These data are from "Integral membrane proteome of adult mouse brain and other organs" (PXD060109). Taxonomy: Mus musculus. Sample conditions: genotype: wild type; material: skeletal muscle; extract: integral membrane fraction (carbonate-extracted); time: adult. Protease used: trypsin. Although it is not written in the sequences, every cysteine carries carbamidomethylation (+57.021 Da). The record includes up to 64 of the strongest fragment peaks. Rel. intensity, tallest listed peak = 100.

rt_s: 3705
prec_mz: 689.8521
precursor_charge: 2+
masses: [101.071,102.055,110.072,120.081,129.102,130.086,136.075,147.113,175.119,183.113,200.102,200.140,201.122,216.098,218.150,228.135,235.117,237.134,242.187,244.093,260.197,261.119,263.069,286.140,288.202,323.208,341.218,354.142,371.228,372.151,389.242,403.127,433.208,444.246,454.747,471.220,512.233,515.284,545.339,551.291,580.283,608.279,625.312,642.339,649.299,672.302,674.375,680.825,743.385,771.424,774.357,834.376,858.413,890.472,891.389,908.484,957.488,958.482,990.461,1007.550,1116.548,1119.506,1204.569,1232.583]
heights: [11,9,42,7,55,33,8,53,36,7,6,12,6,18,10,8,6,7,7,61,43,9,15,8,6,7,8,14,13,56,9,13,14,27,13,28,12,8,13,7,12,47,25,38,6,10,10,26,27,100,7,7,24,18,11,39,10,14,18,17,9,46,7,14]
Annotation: 101.071: Q immonium; 102.055: E immonium; 110.072: H immonium; 129.102: y1-H2O; 130.086: y1-NH3; 147.113: y1; 200.102: AQ internal; 200.140: QV-CO internal; 216.098: a3; 228.135: QV internal; 235.117: HP internal; 237.134: VH internal; 242.187: y2-H2O; 244.093: b3; 260.197: y2; 286.140: EGV internal; 354.142: b4-H2O; 371.228: y3-H2O; 372.151: b4; 389.242: y3; 454.747: y8 2+; 471.220: b5; 512.233: PEGVE internal; 580.283: a6; 608.279: b6; 674.375: y6; 771.424: y7; 834.376: b8; 890.472: y8-H2O; 891.389: b9; 908.484: y8; 990.461: b10; 1007.550: y9; 1119.506: b11; 1232.583: b12
Putative peptide: (fo)-SGAQVHPEGVELK
Estimated confidence: 70%
Alternatives: S(fo)GAQVHPEGVELK (15%)
The fragments leave the site open.